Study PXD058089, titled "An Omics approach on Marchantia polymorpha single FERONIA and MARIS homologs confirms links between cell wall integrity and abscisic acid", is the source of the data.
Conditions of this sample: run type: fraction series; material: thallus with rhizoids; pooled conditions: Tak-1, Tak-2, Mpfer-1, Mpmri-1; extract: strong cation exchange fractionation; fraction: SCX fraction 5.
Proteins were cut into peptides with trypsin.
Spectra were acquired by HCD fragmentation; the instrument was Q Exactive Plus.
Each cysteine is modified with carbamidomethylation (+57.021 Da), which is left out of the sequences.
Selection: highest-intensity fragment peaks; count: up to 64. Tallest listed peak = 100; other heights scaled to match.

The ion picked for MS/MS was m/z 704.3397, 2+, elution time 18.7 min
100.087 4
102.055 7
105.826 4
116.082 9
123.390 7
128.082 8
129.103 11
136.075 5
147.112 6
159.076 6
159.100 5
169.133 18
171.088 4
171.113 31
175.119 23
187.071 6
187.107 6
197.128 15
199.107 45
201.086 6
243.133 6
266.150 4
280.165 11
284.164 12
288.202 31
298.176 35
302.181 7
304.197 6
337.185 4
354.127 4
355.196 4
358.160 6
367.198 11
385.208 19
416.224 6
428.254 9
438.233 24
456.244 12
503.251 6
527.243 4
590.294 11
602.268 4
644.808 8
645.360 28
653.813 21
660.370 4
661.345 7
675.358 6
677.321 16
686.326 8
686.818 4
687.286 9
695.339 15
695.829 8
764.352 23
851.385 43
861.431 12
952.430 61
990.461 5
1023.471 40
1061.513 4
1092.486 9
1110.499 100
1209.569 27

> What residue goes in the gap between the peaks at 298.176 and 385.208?
The interval measures 87.032 and matches serine (S), residue mass 87.032.

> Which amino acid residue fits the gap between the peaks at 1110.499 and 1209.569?
Gap 99.070: valine (V), residue mass 99.068.

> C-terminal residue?
R, that is, arginine.

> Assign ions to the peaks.
175.119: y1 +R | 416.224: y4 +GPS | 503.251: y5 +S | 590.294: y6 +S | 677.321: y7 +S | 764.352: y8 +S | 851.385: y9 +S | 952.430: y10 +T | 1023.471: y11 +A | 1110.499: y12 +S | 1209.569: y13 +V | 653.813: y14^2 +P | 199.107: b2 +TP | 298.176: b3 +V | 385.208: b4 +S | 456.244: b5 +A | 1092.486: y12-18 | 644.808: y14-18^2 | 280.165: b3-18 | 367.198: b4-18 | 438.233: b5-18 | 171.113: a2 | 695.339: p-18^2 | 695.829: p-17^2 | 159.076: internal SA | 169.133: internal PV-28 | 187.107: internal VS | 197.128: internal PV | 355.196: internal PVSA

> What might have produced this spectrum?
TPVSATSSSSSGPSR
Reliability: 0.99

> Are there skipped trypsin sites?
There are none.

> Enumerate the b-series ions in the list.
b2, b3, b4 and b5.

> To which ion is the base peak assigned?
The signal at m/z 1110.499 is annotated y12: the last 12 residues (SATSSSSSGPSR), charge 1+.

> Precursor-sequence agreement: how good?
Taking 704.3392 as the calculated m/z, the error equals +0.8 ppm.